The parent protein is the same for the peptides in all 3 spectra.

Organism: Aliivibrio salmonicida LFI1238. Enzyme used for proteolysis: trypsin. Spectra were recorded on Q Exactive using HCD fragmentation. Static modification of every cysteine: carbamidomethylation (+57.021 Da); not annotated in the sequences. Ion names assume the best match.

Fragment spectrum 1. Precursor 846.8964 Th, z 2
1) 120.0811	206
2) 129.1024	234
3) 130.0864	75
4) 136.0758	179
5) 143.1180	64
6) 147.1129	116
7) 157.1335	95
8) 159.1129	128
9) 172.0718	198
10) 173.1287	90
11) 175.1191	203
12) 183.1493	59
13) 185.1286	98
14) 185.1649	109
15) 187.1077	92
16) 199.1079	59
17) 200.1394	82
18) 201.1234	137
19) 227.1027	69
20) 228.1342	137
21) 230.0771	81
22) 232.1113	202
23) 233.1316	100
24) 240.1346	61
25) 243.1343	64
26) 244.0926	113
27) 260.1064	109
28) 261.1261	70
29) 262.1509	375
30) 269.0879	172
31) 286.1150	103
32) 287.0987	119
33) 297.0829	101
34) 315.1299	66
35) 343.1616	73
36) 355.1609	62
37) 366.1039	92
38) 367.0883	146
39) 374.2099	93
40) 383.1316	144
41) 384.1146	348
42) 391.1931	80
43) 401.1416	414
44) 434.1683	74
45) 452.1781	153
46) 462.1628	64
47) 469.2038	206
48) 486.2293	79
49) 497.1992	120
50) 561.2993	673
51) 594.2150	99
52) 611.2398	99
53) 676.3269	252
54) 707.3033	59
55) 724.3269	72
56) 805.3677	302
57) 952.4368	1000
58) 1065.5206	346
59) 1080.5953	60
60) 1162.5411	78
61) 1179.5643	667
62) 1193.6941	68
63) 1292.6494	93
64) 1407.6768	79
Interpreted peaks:
m/z 175.1191: y1 +R
m/z 262.1509: y2 +S
m/z 391.1931: y3 +E
m/z 561.2993: y5 +GL
m/z 676.3269: y6 +D
m/z 805.3677: y7 +E
m/z 952.4368: y8 +F
m/z 1065.5206: y9 +I
m/z 1179.5643: y10 +N
m/z 1292.6494: y11 +I
m/z 1407.6768: y12 +D
m/z 172.0718: b2 +NG
m/z 286.1150: b3 +N
m/z 401.1416: b4 +D
m/z 1162.5411: y10-NH3
m/z 269.0879: b3-NH3
m/z 383.1316: b4-H2O
m/z 384.1146: b4-NH3
m/z 497.1992: b5-NH3
m/z 611.2398: b6-NH3
m/z 724.3269: b7-NH3
m/z 200.1394: int. IN-CO
m/z 228.1342: int. IN
m/z 230.0771: int. ND
m/z 243.1343: int. LE
m/z 287.0987: int. GND
m/z 343.1616: int. NDI
m/z 120.0811: F immonium
Peptide: NGNDINIFEDGLESR (high, 99%)

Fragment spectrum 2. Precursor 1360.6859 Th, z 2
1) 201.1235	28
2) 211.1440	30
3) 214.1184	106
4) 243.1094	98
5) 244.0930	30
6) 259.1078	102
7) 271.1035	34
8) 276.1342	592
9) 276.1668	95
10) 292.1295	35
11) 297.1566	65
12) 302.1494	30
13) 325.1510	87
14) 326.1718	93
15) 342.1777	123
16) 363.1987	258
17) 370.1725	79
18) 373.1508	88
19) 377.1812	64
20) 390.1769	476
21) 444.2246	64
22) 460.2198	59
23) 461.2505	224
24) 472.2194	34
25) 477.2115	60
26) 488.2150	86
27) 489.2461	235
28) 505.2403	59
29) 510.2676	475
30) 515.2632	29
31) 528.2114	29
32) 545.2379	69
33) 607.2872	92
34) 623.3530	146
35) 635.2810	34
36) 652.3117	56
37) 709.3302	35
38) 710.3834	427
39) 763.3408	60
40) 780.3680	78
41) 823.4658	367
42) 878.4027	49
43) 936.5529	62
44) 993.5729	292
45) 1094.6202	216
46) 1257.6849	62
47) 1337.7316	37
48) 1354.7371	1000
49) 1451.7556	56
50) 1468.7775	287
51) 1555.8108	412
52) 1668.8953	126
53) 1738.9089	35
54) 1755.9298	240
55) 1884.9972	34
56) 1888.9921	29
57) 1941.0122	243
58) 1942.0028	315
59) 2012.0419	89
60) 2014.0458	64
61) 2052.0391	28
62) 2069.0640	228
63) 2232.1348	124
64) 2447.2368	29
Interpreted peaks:
m/z 276.1668: y2 +TR
m/z 363.1987: y3 +S
m/z 510.2676: y4 +F
m/z 623.3530: y5 +I
m/z 710.3834: y6 +S
m/z 823.4658: y7 +L
m/z 936.5529: y8 +I
m/z 993.5729: y9 +G
m/z 1094.6202: y10 +T
m/z 1257.6849: y11 +Y
m/z 1354.7371: y12 +P
m/z 1468.7775: y13 +N
m/z 1555.8108: y14 +S
m/z 1668.8953: y15 +L
m/z 1755.9298: y16 +S
m/z 1941.0122: y18 +GQ
m/z 2012.0419: y19 +A
m/z 2069.0640: y20 +G
m/z 2232.1348: y21 +Y
m/z 276.1342: b2 +FQ
m/z 390.1769: b3 +N
m/z 489.2461: b4 +V
m/z 652.3117: b5 +Y
m/z 709.3302: b6 +G
m/z 780.3680: b7 +A
m/z 1451.7556: y13-NH3
m/z 1738.9089: y16-NH3
m/z 2052.0391: y20-NH3
m/z 259.1078: b2-NH3
m/z 373.1508: b3-NH3
m/z 472.2194: b4-NH3
m/z 635.2810: b5-NH3
m/z 763.3408: b7-NH3
m/z 461.2505: a4
m/z 201.1235: int. SL
m/z 214.1184: int. NV
m/z 243.1094: int. QN
m/z 292.1295: int. YGA
m/z 342.1777: int. QNV
m/z 377.1812: int. NVY
m/z 505.2403: int. QNVY
m/z 1942.0028: y18 iso1
Peptide: FQNVYGAGQSLSNPYTGILSIFSTR (high, 99%)

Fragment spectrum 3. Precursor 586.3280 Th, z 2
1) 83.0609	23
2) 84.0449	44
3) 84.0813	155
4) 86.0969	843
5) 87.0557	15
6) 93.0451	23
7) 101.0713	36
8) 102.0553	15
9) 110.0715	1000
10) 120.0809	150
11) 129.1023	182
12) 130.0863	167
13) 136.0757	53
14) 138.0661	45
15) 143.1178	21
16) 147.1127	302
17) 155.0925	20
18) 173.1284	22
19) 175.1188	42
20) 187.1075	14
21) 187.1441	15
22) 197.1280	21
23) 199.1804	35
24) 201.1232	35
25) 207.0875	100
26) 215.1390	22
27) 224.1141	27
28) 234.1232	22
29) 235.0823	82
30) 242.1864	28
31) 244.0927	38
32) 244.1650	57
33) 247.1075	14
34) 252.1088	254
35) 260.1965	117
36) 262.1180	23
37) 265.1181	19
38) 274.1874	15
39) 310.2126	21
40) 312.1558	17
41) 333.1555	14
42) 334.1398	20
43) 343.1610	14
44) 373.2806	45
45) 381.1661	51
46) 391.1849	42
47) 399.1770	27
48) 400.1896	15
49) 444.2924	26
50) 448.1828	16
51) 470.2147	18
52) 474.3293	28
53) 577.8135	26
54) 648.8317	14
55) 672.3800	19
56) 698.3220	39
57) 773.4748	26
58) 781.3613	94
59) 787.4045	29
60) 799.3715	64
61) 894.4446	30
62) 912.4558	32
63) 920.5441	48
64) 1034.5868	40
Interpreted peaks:
m/z 147.1127: y1 +K
m/z 260.1965: y2 +I
m/z 373.2806: y3 +L
m/z 474.3293: y4 +T
m/z 773.4748: y7 +ADL
m/z 920.5441: y8 +F
m/z 1034.5868: y9 +N
m/z 252.1088: b2 +HN
m/z 399.1770: b3 +F
m/z 470.2147: b4 +A
m/z 698.3220: b6 +DL
m/z 799.3715: b7 +T
m/z 400.1896: b7++
m/z 912.4558: b8 +L
m/z 129.1023: y1-H2O
m/z 130.0863: y1-NH3
m/z 242.1864: y2-H2O
m/z 235.0823: b2-NH3
m/z 381.1661: b3-H2O
m/z 781.3613: b7-H2O
m/z 391.1849: b7-H2O++
m/z 894.4446: b8-H2O
m/z 224.1141: a2
m/z 577.8135: p-NH3++
m/z 187.1441: int. LT-CO
m/z 197.1280: int. LT-H2O
m/z 215.1390: int. LT
m/z 234.1232: int. NF-CO
m/z 262.1180: int. NF
m/z 333.1555: int. NFA
m/z 334.1398: int. FAD
m/z 448.1828: int. NFAD
m/z 84.0813: K-NH3 immonium
m/z 86.0969: L/I immonium
m/z 87.0557: N immonium
m/z 110.0715: H immonium
m/z 120.0809: F immonium
Peptide: HNFADLTLIK (high, 99%)

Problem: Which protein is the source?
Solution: NAD dependent epimerase/dehydratase (VSAL_I3029, B6EHD6).

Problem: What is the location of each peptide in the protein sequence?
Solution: FQNVYGAGQSLSNPYTGILSIFSTR (216-240), NGNDINIFEDGLESR (243-257), HNFADLTLIK (323-332).

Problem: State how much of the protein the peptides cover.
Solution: 50 of its 378 residues (13%).